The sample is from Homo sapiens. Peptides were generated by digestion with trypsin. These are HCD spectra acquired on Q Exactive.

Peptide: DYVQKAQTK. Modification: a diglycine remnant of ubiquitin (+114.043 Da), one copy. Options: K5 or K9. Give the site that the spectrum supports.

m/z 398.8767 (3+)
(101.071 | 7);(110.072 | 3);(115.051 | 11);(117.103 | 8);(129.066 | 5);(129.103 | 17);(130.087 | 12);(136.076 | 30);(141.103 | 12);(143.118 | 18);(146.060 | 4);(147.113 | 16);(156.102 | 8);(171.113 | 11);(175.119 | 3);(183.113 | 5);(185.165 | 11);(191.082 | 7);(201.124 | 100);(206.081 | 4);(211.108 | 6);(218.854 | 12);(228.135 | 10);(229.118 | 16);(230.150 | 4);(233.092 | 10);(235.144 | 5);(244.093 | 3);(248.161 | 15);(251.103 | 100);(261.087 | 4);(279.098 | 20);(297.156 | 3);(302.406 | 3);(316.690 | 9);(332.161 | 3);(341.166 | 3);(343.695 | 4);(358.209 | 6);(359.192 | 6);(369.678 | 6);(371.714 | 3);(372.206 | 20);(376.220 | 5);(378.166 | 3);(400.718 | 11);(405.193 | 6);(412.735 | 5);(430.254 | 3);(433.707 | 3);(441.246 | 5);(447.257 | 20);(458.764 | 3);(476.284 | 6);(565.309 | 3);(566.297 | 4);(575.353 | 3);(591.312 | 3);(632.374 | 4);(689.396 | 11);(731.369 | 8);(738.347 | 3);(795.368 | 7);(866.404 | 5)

Agreement with y1 at 147.113, y2 at 248.161 and y4 at 447.257 is found for K5 but not for K9. With the modification at K5, the peptide reads DYVQK(gg)AQTK.

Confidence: 0.99
Interpreted peaks: 147.113 is y1, 248.161 is y2, 376.220 is y3, 447.257 is y4, 689.396 is y5, 458.764 is y7^2+, 279.098 is b2, 378.166 is b3, 129.103 is y1-18, 130.087 is y1-17, 230.150 is y2-18, 358.209 is y3-18, 359.192 is y3-17, 400.718 is y6-17^2+, 261.087 is b2-18, 251.103 is a2, 101.071 is Q immonium, 136.076 is Y immonium